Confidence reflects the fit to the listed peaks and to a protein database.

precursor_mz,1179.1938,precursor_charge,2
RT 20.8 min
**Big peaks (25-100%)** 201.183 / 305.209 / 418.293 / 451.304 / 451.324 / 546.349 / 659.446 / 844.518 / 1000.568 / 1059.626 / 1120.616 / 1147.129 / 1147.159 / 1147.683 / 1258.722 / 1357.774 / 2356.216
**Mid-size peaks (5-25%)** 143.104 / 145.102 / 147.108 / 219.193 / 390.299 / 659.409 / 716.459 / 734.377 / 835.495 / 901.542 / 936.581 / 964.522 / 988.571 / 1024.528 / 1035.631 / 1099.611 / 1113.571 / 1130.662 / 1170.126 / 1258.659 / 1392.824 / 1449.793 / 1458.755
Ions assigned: y1 +K(itraq8) 451.324 | y6 1000.568 | b1 +(itraq8)-I 418.293 | b2 +Q 546.349 | b3 +L 659.446 | b4 +G 716.459 | b5 +Q 844.518 | b6 +G 901.542 | b7 +S 988.571 | b8 +A 1059.626 | b9 +A 1130.662 | b10 +Q 1258.722 | b11 +V 1357.774 | y7-CH4SO 1035.631 | a1 390.299
First choice: (itraq8)-IQLGQGSAAQVTSTM(ox)LK(itraq8)
P(correct): 99%
Mods: an iTRAQ 8-plex tag on the N-terminus, oxidation on M15 and an iTRAQ 8-plex tag on K17
Error: +20.6 ppm
Matched intensity: 41%
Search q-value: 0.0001
Precursor neutral mass: 2356.373 Da

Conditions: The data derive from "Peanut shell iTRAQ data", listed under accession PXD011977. Organism: Arachis hypogaea. Sample conditions: run type: fraction series; material: shell; extract: high-pH reversed-phase peptide fraction; itraq channels: mixed treatment conditions. Digestion of the proteins employed trypsin. MS/MS acquired on TripleTOF 5600.